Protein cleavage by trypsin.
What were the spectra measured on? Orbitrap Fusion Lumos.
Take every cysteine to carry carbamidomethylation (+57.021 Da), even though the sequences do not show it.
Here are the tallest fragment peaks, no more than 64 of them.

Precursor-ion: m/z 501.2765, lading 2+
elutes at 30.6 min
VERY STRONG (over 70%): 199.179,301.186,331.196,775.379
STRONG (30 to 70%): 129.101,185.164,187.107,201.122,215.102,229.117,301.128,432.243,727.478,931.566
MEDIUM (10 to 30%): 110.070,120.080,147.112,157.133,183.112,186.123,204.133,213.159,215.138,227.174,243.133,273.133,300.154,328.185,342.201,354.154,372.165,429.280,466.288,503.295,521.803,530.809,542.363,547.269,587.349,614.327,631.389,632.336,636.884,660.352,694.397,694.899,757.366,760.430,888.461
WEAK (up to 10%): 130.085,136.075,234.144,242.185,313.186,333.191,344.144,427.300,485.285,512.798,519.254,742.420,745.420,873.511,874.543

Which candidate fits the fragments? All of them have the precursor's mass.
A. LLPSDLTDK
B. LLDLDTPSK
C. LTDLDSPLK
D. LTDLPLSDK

The answer is B. b and y ions with a match: 4 for A, 10 for B, 3 for C and 3 for D.

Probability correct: 99%
Identified fragments:
  147.112 y1
  234.144 y2
  331.196 y3
  432.243 y4
  547.269 y5
  660.352 y6
  775.379 y7
  888.461 y8
  227.174 b2
  342.201 b3
  129.101 y1-H2O
  130.085 y1-NH3
  313.186 y3-H2O
  757.366 y7-H2O
  199.179 a2
  344.144 int(DLD)
Another precursor seems to contribute: IDVIEGFGKLKPGK, charge 3, m/z 500.96; its peaks: y2 204.133, b2 229.117, y3 301.186, b3 328.185, y4 429.280, y5 542.363, y7 727.478, y8 874.543, y9 931.566